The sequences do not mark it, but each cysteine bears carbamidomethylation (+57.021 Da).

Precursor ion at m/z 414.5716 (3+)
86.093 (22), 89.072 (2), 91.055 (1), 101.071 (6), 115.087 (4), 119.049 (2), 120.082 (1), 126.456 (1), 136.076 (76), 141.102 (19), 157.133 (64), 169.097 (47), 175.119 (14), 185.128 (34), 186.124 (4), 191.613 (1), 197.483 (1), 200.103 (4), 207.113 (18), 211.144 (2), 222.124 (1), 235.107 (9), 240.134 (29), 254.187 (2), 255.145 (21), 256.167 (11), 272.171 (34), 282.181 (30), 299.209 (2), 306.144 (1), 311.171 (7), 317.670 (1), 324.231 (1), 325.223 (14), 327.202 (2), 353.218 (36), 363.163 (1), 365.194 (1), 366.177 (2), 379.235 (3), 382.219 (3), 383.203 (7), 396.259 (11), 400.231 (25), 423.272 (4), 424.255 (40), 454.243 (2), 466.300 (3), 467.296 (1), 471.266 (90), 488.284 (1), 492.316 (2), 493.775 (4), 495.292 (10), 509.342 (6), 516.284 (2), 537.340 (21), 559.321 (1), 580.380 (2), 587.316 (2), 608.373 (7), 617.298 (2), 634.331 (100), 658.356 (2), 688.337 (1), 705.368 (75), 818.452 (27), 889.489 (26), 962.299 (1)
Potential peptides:
* AIAPALAYAQPR (prob. 99%)
Modifications: none; Chemical formula: C57H92N16O15; Monoisotopic mass: 1240.6928 Da; Precursor error: +0.1 ppm; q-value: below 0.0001; Protein's organism: Sordaria macrospora; Measured neutral mass: 1240.693 Da; Residues whose order the peaks leave open: A1-I2
Annotation:
- 101.071: Imm-Q
- 136.076: Imm-Y
- 141.102: internal AP-CO
- 157.133: a2
- 169.097: internal AP
- 175.119: y1
- 185.128: b2
- 200.103: internal AQ
- 207.113: internal AY-CO
- 235.107: internal AY
- 240.134: internal APA
- 255.145: y2-NH3
- 256.167: b3
- 272.171: y2
- 282.181: internal IAP
- 306.144: internal AYA
- 317.670: y5 2+
- 325.223: a4
- 353.218: b4
- 363.163: internal YAQ
- 382.219: y3-H2O
- 383.203: y3-NH3
- 396.259: a5
- 400.231: y3
- 424.255: b5
- 454.243: y4-NH3
- 471.266: y4
- 493.775: y9 2+
- 509.342: a6
- 516.284: internal PALAY
- 537.340: b6
- 580.380: a7
- 587.316: internal PALAYA
- 608.373: b7
- 617.298: y5-NH3
- 634.331: y5
- 688.337: y6-NH3
- 705.368: y6
- 818.452: y7
- 889.489: y8

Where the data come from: The biological material was derived from Sordaria macrospora. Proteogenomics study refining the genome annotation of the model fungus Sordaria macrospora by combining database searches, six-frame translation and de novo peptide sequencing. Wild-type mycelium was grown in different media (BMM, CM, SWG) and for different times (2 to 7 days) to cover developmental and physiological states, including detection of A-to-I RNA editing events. Sample conditions: strain: R19027 (wild type); genotype: wild type; genome: PRJNA391581; material: mycelium; time: 7 days; medium: BMM liquid medium; method: trypsin digestion, pH 8. The proteins had been digested by trypsin.